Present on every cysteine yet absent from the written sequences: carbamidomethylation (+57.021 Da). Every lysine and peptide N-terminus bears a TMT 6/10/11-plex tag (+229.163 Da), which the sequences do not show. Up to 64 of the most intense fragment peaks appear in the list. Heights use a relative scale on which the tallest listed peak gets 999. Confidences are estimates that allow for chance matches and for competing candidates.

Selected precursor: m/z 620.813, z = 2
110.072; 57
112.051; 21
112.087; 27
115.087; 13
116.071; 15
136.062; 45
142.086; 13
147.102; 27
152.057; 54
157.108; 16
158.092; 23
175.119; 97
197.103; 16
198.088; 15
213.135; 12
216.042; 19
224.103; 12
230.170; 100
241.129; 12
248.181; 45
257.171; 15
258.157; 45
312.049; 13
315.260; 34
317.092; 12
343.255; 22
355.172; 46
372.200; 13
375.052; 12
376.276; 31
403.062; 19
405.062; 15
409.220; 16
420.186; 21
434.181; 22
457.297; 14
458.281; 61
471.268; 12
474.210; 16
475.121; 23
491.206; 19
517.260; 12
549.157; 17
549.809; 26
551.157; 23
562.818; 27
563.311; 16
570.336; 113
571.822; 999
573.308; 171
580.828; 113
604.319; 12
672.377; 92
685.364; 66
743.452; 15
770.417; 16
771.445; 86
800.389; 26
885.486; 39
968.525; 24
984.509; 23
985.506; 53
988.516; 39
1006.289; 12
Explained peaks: 571.82 = precursor-98^2, 573.31 = b3, 570.34 = y5-98, 230.17 = tag ion, 175.12 = y1, 672.38 = b4, 771.45 = b5, 685.36 = y6-98, 458.28 = b2, 258.16 = y2-98, 885.49 = b6, 315.26 = a1, 112.09 = imm R-17, 800.39 = y7-98, 968.53 = b7-98, 158.09 = y1-17, 343.26 = b1, 157.11 = y1-18, 743.45 = a5, 372.20 = y3-98, 471.27 = y4-98
Rank 1: IDDVVNT(ph)R [secure]
Mods: phosphorylation on T7; Formula: C46[13C]4H87N13[15N]O20P; Calculated mass: 1239.6063 Da; Bond coverage: 7 of 7; From protein: T-complex protein 1 subunit delta (CCT4, P50991); Location: 532-539; Taxon: Homo sapiens; Observed mass: 1239.611 Da

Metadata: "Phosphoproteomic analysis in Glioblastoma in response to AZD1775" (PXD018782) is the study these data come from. The biological material was derived from Homo sapiens. Sample conditions: strain: patient-derived xenograft line GBM22; material: glioblastoma xenograft tumour tissue; health: glioblastoma; method: TMT6plex labelling. For digestion, trypsin was used. Fragmentation type: HCD.